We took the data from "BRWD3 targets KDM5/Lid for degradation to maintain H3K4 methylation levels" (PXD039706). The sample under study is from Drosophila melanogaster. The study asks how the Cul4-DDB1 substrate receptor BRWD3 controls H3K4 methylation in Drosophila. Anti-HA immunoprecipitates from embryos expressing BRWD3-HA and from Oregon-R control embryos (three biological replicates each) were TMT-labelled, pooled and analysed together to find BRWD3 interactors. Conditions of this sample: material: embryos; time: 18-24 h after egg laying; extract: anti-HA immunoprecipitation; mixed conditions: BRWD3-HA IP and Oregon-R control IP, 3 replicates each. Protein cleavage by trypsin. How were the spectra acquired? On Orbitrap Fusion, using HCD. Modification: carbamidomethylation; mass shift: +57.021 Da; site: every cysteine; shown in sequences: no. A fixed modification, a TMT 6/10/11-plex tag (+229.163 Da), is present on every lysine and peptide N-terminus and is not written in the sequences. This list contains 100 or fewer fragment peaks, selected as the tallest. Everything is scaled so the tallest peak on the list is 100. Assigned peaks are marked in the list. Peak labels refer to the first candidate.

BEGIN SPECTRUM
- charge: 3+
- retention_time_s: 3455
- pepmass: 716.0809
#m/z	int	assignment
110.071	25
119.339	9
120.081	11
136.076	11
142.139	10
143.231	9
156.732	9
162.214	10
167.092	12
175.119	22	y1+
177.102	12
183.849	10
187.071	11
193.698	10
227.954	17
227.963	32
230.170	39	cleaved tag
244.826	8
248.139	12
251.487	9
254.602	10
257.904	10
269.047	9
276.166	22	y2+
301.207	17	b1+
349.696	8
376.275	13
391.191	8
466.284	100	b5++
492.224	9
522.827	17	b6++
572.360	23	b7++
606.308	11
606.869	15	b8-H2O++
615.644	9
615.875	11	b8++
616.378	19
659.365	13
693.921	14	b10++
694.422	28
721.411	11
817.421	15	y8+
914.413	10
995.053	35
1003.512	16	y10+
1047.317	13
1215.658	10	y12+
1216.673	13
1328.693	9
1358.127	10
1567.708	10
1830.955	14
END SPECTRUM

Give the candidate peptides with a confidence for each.
#1 ATKGDIVSVGLQGGETR [99%]

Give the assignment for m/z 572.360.
m/z 572.360 is b7++: the first 7 residues (ATKGDIV), charge 2+.